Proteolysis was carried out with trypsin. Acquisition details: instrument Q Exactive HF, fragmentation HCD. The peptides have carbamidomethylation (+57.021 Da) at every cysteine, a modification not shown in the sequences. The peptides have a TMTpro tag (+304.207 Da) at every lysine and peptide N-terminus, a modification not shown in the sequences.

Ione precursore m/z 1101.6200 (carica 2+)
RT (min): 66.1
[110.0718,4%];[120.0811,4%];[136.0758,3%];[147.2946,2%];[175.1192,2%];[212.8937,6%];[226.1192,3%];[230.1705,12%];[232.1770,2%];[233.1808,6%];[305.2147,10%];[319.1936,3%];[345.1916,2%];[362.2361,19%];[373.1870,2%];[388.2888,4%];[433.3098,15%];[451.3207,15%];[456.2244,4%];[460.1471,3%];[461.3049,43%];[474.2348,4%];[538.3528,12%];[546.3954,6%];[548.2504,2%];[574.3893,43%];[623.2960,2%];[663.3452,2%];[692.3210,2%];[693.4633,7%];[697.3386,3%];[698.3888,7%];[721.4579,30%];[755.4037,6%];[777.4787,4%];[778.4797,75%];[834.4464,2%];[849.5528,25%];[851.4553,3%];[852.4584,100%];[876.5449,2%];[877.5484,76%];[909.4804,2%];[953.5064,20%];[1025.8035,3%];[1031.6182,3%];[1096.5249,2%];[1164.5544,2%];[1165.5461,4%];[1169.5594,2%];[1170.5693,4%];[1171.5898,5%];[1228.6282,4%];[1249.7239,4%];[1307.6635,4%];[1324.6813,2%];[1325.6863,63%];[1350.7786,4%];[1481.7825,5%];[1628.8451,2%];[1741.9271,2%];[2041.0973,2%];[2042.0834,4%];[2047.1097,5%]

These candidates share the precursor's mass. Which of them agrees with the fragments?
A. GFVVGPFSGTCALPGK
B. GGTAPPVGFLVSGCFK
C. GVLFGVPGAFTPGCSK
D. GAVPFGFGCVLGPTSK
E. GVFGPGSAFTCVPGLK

(C)

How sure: confident
What each peak is: immonium F 120.0811, internal-PGA 226.1192, cleaved tag 305.2147, b1 362.2361, internal-PGAF 373.1870, a2 433.3098, y1 451.3207, b2 461.3049, internal-PGAFT 474.2348, y2 538.3528, a3 546.3954, b3 574.3893, y10^2+ 663.3452, a4 693.4633, y3 698.3888, b4 721.4579, y4 755.4037, b5 778.4797, y5-H2O 834.4464, a6 849.5528, y5 852.4584, b6 877.5484, y6 953.5064, b8 1031.6182, y9 1228.6282, b10 1249.7239, y10 1325.6863, b11 1350.7786, y12 1481.7825, y13 1628.8451, y14 1741.9271